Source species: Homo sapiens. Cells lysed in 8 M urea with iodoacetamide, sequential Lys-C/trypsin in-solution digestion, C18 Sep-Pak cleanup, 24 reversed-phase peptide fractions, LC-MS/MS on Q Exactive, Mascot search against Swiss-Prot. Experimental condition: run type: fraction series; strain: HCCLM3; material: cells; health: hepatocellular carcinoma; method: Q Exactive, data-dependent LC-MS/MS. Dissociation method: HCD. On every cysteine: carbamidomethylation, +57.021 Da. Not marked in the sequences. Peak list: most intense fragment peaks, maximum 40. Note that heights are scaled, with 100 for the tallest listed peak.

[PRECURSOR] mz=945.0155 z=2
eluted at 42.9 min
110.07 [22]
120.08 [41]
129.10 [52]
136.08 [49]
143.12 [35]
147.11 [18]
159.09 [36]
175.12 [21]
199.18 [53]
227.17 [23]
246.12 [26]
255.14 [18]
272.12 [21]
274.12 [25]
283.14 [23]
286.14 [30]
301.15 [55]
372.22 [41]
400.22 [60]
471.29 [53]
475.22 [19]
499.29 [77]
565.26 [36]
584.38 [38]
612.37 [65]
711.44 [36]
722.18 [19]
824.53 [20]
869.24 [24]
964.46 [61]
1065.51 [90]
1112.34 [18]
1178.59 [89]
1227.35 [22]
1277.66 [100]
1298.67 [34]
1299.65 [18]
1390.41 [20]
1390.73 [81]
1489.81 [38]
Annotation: y6 (565.26) | y9 +GWR (964.46) | y10 +T (1065.51) | y11 +L (1178.59) | y12 +V (1277.66) | y13 +I (1390.73) | y14 +V (1489.81) | b3 +KGD (301.15) | b4 +V (400.22) | b5 +V (499.29) | b6 +I (612.37) | b7 +V (711.44) | b3-H2O (283.14) | a4 (372.22) | a5 (471.29) | a6 (584.38) | internal GDV (272.12) | imm F (120.08) | imm W (159.09)
Best hit: KGDVVIVLTGWRPGSGFT (90%)
Mods: none
Elemental formula: C87H137N23O24
Precursor error: -2.2 ppm
Share of listed intensity explained: 65%
Protein: Pyruvate kinase PKM (PKM, P14618)
Protein positions: 505-522
Taxon: Homo sapiens
Stretches of unproven order: K1-D3, G10-R12, P13-T18